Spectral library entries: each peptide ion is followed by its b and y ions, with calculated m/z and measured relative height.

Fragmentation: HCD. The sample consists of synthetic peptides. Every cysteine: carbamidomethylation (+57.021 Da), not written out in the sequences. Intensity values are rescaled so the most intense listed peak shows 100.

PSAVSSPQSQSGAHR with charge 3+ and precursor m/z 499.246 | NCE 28
175.119 19 y1
185.092 45 b2
256.129 33 b3
328.167 15 y6²⁺
355.198 35 b4
371.683 31 y7²⁺
440.236 40 y4
442.230 19 b5
484.239 94 y9²⁺
527.268 100 y5
527.755 28 y10²⁺
529.262 46 b6
571.271 42 y11²⁺
620.805 20 y12²⁺
655.327 52 y6
656.324 81 y13²⁺
699.840 88 y14²⁺
742.359 98 y7
870.418 17 y8
967.470 16 y9

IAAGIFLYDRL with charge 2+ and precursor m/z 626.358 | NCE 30
132.102 1 y1
185.128 49 b2
256.166 10 b3
288.203 11 y2
313.187 37 b4
403.230 7 y3
413.727 2 y6²⁺
426.271 6 b5
560.811 1 b10²⁺
566.293 28 y4
573.340 3 b6
679.377 31 y5
826.446 100 y6
939.530 12 y7
996.551 32 y8
1067.588 54 y9
1138.625 22 y10

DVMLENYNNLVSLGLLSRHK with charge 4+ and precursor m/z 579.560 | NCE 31
147.113 32 y1
215.103 67 b2
320.698 7 y5²⁺
346.143 40 b3
405.751 10 y7²⁺
459.227 9 b4
462.293 8 y8²⁺
505.809 75 y9²⁺
527.305 17 y4
555.343 100 y10²⁺
611.885 24 y11²⁺
640.389 17 y5
668.907 35 y12²⁺
725.928 38 y13²⁺
807.460 16 y14²⁺
810.494 20 y7
864.481 31 y15²⁺
929.003 45 y16²⁺
1010.611 20 y9

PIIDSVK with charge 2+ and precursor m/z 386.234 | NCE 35
147.113 55 y1
211.144 48 b2
246.181 18 y2
324.228 7 b3
333.213 50 y3
439.255 16 b4
448.240 41 y4
526.287 8 b5
561.324 100 y5
674.408 58 y6

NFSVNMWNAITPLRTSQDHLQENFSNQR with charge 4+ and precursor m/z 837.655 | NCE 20
175.119 3 y1
262.119 47 b2
349.151 9 b3
448.219 4 b4
562.262 4 b5
568.278 3 y9²⁺
636.808 4 y10²⁺
690.675 9 y17³⁺
693.302 4 b6
724.358 14 y18³⁺
762.052 5 y19³⁺
765.364 6 y6
776.051 2 b20³⁺
785.732 4 y20³⁺
823.746 21 y21³⁺
873.443 2 b15²⁺
885.772 48 y22³⁺
894.406 3 y7
929.452 21 y23³⁺
930.441 17 y15²⁺
967.467 66 y24³⁺
1000.490 30 y25³⁺
1029.500 100 y26³⁺
1035.509 10 y17²⁺
1078.523 3 y27³⁺
1086.033 4 y18²⁺
1142.575 3 y19²⁺
1235.115 3 y21²⁺

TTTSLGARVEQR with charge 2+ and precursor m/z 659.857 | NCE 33
175.119 29 y1
203.103 14 b2
303.178 100 y2
379.717 1 y6²⁺
391.182 5 b4
408.228 3 y7²⁺
432.220 5 y3
464.770 4 y8²⁺
504.266 1 b5
508.286 5 y9²⁺
531.289 8 y4
558.810 7 y10²⁺
609.333 5 y11²⁺
687.390 1 y5
788.426 5 b8
815.448 4 y7
887.495 3 b9
1015.564 1 y9
1016.537 64 b10
1116.612 4 y10
1144.596 16 b11

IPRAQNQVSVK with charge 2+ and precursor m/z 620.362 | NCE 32
147.113 100 y1
246.181 44 y2
333.213 66 y3
340.696 5 b6²⁺
367.245 7 b3
404.725 46 b7²⁺
432.282 11 y4
437.243 3 y8²⁺
454.259 17 b8²⁺
497.775 20 b9²⁺
515.294 3 y9²⁺
547.309 3 b10²⁺
563.820 36 y10²⁺
566.341 11 b5
680.384 15 b6
808.442 49 b7
873.479 12 y8
907.511 46 b8
994.543 48 b9
1093.611 45 b10
1126.633 5 y10